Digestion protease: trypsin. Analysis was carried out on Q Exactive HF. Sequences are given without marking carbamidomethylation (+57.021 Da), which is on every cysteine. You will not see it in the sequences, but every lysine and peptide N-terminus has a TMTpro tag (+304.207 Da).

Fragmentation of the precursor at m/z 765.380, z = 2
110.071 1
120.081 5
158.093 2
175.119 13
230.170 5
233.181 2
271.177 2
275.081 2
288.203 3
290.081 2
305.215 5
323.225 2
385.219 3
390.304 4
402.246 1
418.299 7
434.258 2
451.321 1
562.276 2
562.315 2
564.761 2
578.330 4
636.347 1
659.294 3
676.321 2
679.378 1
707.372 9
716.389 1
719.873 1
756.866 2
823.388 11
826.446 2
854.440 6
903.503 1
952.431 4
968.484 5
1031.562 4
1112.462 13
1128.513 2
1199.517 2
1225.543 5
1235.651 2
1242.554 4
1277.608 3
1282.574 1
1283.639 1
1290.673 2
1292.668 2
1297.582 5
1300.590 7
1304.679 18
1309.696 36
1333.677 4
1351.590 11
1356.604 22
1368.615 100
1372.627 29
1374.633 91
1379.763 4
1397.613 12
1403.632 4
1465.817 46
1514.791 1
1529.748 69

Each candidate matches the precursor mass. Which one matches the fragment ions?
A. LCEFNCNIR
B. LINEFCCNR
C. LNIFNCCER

Chosen: A (LCEFNCNIR). Looking at matched b and y ions, we get 15 for A, 3 for B and 3 for C.

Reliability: 0.99
Peak identities:
mz,ion
120.081,immonium F
158.093,y1-17
175.119,y1
271.177,y2-17
288.203,y2
305.215,whole tag
385.219,y3-17
390.304,a1
402.246,y3
418.299,b1
562.276,y4
578.330,b2
659.294,y5-17
676.321,y5
679.378,a3
707.372,b3
756.866,parent-17^2+
823.388,y6
826.446,a4
854.440,b4
952.431,y7
968.484,b5
1112.462,y8
1128.513,b6
1242.554,b7
1529.748,parent